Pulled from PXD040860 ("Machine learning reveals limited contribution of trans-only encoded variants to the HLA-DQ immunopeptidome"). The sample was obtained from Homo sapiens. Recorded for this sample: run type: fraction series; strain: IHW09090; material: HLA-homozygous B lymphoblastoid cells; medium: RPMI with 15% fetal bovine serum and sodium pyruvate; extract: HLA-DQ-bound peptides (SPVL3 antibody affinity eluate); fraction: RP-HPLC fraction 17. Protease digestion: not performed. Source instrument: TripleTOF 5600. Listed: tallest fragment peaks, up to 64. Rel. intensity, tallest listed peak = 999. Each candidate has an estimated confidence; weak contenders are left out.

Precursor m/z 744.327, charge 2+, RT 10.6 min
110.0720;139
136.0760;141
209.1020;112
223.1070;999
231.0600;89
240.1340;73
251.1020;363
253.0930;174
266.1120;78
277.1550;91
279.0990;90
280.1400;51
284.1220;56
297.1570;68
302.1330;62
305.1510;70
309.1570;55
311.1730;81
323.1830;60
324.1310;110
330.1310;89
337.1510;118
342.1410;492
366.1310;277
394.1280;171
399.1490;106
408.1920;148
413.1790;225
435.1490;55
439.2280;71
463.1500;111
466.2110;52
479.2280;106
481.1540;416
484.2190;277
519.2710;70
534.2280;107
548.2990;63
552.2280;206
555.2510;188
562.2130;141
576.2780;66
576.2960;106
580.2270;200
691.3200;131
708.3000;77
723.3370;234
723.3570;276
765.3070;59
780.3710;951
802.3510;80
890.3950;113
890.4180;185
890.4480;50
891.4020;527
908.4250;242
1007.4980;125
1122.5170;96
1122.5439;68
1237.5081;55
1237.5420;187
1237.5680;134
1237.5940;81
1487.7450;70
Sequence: SYDDVQGPAAAAHDA [99%]
Matched intensity: 76%
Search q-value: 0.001
Protein match: Cochlin (COCH, O43405)
Species: Homo sapiens
Precursor neutral mass: 1486.639 Da
Order not shown by the fragments: S1-Y2, P8-A9, H13-A15
Annotated peaks: 110.07 [H immonium]; 136.08 [Y immonium]; 209.10 [int AH]; 223.11 [a2+]; 231.06 [int DD]; 240.13 [int PAA]; 251.10 [b2+]; 253.09 [int HD]; 279.10 [int YD]; 280.14 [int AAH]; 297.16 [int GPAA]; 311.17 [int PAAA]; 324.13 [y3-H2O+]; 330.13 [int DDV]; 342.14 [y3+]; 366.13 [b3+]; 394.13 [int YDD]; 413.18 [y4+]; 463.15 [b4-H2O+]; 466.21 [y5-H2O+]; 481.15 [b4+]; 484.22 [y5+]; 519.27 [int PAAAAH]; 552.23 [a5+]; 555.25 [y6+]; 562.21 [b5-H2O+]; 580.23 [b5+]; 723.34 [y8+]; 765.31 [b7+]; 780.37 [y9+]; 890.42 [y10-H2O+]; 891.40 [y10-NH3+]; 908.43 [y10+]; 1007.50 [y11+]; 1122.52 [y12+]; 1237.54 [y13+]